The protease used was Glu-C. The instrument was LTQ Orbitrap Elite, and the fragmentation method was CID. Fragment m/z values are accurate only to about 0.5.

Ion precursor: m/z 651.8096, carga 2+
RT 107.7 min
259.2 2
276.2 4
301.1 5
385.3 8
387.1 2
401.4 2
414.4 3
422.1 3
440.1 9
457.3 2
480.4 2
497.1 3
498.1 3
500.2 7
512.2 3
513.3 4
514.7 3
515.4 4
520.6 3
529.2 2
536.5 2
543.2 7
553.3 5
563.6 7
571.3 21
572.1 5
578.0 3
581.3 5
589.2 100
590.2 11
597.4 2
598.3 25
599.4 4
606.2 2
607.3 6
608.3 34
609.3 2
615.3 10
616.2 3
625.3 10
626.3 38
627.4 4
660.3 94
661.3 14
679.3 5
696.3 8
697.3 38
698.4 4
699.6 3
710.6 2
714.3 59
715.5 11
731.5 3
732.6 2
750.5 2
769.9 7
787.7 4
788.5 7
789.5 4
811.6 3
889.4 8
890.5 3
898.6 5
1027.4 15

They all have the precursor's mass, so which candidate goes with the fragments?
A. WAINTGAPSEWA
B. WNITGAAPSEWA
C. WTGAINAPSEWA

WNITGAAPSEWA, candidate B. The b and y ions that match come to 7 for A, 14 for B and 8 for C.

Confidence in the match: 99%
Ion assignments: y_2 = 276.2; b_2 = 301.1; y_3-H2O = 387.1; b_4-NH3 = 498.1; y_5-H2O = 571.3; y_5 = 589.2; y_5 isotope = 590.2; a_6 = 615.3; b_6-H2O = 625.3; b_6-NH3 = 626.3; b_6-NH3 isotope = 627.4; y_6 = 660.3; y_6 isotope = 661.3; b_7-H2O = 696.3; b_7-NH3 = 697.3; b_7-NH3 isotope = 698.4; b_7 = 714.3; y_9 = 889.4; y_9 isotope = 890.5; b_10 = 1027.4